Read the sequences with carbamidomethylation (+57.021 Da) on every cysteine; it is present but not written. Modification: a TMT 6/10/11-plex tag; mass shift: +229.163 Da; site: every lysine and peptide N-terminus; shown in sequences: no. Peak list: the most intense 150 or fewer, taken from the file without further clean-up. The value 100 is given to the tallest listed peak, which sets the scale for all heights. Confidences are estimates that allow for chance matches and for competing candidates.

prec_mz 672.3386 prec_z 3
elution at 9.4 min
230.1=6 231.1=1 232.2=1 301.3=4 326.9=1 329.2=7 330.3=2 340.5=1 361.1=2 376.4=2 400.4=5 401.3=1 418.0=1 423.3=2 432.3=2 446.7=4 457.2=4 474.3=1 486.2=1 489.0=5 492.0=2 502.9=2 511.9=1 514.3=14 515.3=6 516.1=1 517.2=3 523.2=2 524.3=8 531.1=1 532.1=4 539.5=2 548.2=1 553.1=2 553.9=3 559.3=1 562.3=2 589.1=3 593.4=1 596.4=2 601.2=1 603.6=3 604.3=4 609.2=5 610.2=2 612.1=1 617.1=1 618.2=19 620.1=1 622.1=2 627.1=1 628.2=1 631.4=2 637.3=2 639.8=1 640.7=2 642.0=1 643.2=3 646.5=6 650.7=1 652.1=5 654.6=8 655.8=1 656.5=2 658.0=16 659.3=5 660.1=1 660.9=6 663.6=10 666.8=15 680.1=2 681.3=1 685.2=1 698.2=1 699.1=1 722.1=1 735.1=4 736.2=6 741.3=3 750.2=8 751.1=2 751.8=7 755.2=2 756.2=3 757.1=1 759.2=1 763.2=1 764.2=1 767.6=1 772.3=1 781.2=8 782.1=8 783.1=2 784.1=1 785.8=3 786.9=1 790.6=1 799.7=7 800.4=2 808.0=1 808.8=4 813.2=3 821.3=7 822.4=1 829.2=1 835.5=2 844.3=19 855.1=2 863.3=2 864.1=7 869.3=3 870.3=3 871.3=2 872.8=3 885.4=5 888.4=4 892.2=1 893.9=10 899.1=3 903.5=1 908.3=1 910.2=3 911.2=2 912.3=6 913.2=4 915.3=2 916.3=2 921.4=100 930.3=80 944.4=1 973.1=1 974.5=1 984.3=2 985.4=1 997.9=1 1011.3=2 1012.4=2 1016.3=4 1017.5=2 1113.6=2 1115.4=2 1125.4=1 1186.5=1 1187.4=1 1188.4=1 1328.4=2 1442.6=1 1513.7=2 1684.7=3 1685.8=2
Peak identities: none made
Best candidate: unknown
Measured neutral mass: 2013.994 Da

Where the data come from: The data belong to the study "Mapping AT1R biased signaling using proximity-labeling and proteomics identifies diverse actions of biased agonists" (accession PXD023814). The sample analysed here came from Homo sapiens. Sample conditions: material: cells (streptavidin-enriched proximity-labeled proteins); genotype: doxycycline-inducible AT1R-APEX overexpression; extract: biotin-streptavidin enrichment; method: TMT multiplexed labeling, Orbitrap. The proteins had been digested by trypsin. Ion dissociation was performed by CID. Expect fragment mass errors of up to 0.5 m/z.